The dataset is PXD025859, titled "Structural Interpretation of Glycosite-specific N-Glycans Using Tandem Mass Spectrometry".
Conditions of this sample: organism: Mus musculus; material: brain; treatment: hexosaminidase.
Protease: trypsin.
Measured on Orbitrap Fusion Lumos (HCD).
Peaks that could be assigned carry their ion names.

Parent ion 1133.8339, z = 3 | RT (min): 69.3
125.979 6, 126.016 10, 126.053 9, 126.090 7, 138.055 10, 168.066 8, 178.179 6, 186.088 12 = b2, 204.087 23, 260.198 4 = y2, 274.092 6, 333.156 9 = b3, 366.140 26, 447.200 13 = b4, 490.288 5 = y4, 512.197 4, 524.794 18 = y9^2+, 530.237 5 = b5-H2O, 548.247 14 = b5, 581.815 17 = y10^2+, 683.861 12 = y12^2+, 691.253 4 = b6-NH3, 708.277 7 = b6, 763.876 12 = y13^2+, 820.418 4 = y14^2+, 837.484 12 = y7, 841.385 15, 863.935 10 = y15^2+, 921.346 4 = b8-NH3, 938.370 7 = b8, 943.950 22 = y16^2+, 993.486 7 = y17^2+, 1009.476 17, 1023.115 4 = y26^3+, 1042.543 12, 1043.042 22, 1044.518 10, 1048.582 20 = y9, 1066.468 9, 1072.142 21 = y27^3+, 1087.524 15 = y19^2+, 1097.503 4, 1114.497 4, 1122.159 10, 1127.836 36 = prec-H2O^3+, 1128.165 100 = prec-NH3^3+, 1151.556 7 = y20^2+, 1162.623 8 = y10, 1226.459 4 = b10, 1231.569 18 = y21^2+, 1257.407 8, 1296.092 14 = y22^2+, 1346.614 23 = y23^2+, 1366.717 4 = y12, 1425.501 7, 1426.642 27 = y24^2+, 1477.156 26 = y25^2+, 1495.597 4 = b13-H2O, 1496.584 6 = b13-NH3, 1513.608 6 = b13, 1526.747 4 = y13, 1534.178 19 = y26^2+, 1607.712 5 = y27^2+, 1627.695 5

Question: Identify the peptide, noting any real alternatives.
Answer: ANFNTC[Carbamidomethyl]TEC[Carbamidomethyl]QSTVC[Carbamidomethyl]SLC[Carbamidomethyl]GFNPNPHLTEIK - almost certain